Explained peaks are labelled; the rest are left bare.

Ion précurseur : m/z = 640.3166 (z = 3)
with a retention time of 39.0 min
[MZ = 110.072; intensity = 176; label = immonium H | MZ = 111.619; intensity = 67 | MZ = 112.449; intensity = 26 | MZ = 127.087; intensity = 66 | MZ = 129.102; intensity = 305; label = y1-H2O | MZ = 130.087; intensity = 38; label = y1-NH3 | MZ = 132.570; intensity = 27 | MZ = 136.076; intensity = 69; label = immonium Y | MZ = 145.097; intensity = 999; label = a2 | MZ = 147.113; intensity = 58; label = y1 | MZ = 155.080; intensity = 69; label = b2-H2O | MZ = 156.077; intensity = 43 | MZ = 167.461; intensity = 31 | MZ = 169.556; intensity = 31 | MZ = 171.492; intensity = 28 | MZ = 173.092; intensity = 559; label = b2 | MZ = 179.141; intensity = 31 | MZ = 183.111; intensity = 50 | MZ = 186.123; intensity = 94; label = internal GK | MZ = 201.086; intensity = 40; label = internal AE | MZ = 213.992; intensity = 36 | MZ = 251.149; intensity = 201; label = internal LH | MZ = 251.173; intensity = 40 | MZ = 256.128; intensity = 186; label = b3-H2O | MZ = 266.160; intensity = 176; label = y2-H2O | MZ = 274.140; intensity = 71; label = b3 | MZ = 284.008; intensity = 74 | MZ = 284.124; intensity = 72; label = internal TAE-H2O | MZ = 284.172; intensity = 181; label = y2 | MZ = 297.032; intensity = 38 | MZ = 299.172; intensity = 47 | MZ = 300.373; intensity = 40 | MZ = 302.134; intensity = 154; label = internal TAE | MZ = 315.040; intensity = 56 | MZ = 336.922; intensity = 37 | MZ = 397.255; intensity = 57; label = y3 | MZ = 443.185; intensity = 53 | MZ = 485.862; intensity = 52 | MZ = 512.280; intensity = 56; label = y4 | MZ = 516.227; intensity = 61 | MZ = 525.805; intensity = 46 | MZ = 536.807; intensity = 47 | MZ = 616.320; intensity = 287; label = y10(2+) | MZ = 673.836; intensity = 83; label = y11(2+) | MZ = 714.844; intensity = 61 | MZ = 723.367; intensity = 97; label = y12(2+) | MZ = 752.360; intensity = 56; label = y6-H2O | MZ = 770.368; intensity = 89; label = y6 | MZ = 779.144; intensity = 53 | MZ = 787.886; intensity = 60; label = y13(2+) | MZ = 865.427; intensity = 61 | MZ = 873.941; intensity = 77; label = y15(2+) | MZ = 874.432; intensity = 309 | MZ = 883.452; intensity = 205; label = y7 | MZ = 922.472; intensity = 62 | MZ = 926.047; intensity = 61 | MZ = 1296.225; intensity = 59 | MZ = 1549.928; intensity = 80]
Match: TATAEVDYGKLEEN(+0.98)LHK [99%]
Modifications: deamidation on N14
Elemental formula: C83H131N21O31
Calculated mass: 1917.9320 Da
Error: -2.1 ppm
Explained intensity: 72%
Bond coverage: 12 of 16
Species: Homo sapiens
Precursor neutral mass: 1917.928 Da

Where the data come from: The sample originates from Homo sapiens. Fragmentation by HCD.